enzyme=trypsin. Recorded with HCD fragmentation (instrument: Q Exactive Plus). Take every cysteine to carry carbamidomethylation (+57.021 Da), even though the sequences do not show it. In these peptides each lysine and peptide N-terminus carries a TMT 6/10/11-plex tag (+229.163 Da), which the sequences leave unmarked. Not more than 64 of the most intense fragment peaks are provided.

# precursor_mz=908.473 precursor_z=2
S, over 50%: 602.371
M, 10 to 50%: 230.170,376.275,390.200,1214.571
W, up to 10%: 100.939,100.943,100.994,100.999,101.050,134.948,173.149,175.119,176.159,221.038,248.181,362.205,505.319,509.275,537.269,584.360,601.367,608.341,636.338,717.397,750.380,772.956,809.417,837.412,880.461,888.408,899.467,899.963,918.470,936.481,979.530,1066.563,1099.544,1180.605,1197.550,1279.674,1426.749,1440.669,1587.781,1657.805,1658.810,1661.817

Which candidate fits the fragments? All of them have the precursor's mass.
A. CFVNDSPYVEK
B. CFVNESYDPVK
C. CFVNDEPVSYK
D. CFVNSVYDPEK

CFVNSVYDPEK, listed as D. Ion matches (b and y): 11 for A, 10 for B, 10 for C and 19 for D.

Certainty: very high
Peak identities:
| m/z | ion |
|---|---|
| 602.371 | y3 |
| 1214.571 | b8 |
| 230.170 | whole tag |
| 376.275 | y1 |
| 390.200 | b1 |
| 537.269 | b2 |
| 636.338 | b3 |
| 899.963 | parent-NH3++ |
| 880.461 | y5 |
| 936.481 | b6 |
| 750.380 | b4 |
| 837.412 | b5 |
| 717.397 | y4 |
| 1180.605 | y8 |
| 1099.544 | b7 |
| 362.205 | a1 |
| 509.275 | a2 |
| 899.467 | parent-H2O++ |
| 1066.563 | y7 |
| 1197.550 | b8-NH3 |
| 918.470 | b6-H2O |
| 608.341 | a3 |
| 1279.674 | y9 |
| 1426.749 | y10 |
| 979.530 | y6 |
| 1440.669 | b10 |
| 809.417 | a5 |
| 584.360 | y3-H2O |
| 505.319 | y2 |